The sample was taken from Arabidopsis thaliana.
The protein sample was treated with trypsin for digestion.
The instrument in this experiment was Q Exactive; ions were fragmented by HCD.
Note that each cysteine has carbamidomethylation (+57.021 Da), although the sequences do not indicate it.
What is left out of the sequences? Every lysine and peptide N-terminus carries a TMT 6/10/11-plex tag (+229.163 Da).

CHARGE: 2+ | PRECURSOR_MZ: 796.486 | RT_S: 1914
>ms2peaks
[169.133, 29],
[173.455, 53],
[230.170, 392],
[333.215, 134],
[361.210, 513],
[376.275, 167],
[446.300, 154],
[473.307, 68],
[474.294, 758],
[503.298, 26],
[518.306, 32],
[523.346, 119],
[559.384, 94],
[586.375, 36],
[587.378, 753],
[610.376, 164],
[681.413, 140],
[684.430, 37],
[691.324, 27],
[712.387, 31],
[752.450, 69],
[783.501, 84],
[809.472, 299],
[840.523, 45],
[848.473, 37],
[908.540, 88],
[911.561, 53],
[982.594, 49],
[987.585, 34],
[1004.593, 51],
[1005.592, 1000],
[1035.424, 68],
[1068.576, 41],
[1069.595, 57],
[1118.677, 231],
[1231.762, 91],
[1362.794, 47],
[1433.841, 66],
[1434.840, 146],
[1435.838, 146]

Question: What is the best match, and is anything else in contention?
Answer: {"MILPVGAASFK": "99%"}

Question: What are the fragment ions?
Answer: 376.275 -> y1, 523.346 -> y2, 610.376 -> y3, 681.413 -> y4, 752.450 -> y5, 809.472 -> y6, 908.540 -> y7, 1005.592 -> y8, 503.298 -> y8(2+), 1118.677 -> y9, 1231.762 -> y10, 361.210 -> b1, 474.294 -> b2, 587.378 -> b3, 684.430 -> b4, 783.501 -> b5, 840.523 -> b6, 911.561 -> b7, 982.594 -> b8, 987.585 -> y8-H2O, 333.215 -> a1, 446.300 -> a2, 559.384 -> a3, 230.170 -> whole tag

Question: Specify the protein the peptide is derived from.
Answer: Bifunctional enolase 2/transcriptional activator (ENO2, P25696), residues 174 to 184; number of other genes with the same peptide: 2.

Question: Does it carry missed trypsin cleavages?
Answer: Zero.

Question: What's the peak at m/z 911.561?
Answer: Ion: b7. m/z: 911.561. Corresponds to the first 7 residues (MILPVGA), charge 1+.